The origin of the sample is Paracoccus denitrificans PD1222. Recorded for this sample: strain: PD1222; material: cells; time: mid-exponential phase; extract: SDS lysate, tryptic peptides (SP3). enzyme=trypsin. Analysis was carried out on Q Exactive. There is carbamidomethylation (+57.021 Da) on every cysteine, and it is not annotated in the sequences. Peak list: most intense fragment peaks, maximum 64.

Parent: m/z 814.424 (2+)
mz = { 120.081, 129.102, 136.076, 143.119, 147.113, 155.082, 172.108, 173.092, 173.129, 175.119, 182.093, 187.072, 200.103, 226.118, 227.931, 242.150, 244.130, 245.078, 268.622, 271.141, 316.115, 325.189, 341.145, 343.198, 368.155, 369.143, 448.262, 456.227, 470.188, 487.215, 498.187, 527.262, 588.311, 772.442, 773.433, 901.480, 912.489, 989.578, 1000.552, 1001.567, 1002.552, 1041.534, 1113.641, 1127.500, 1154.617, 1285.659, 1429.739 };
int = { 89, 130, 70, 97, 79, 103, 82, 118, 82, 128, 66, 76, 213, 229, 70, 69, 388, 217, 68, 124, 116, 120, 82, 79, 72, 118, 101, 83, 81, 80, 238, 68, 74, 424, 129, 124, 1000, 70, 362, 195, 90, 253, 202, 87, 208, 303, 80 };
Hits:
  QAADEIVEPQVMAVK (confident, 99%)
Modifications: none; Calculated monoisotopic mass: 1626.8287 Da; Matched intensity: 37%; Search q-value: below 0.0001; Source protein: TRAP dicarboxylate transporter, DctP subunit (Pden_3480, A1B7Q6); Protein positions: 255-269; Protein's organism: Paracoccus denitrificans; Neutral mass: 1626.833 Da
Peaks accounted for: 147.113 (y1), 448.262 (y4), 772.442 (y7), 901.480 (y8), 1000.552 (y9), 1113.641 (y10), 200.103 (b2), 271.141 (b3), 129.102 (y1-H2O), 182.093 (b2-H2O), 368.155 (b4-H2O), 369.143 (b4-NH3), 498.187 (b5-NH3), 172.108 (a2), 316.115 (ADE internal), 325.189 (PQV internal), 456.227 (PQVM internal), 527.262 (PQVMA internal)
Probably co-isolated: TAAVMLEPVQGEGGIR, 2+, precursor 814.43. Ions: 173.092 (b2), 175.119 (y1), 244.130 (b3), 343.198 (b4), 588.311 (y6), 912.489 (b9), 1041.534 (y10), 1154.617 (y11), 1285.659 (y12)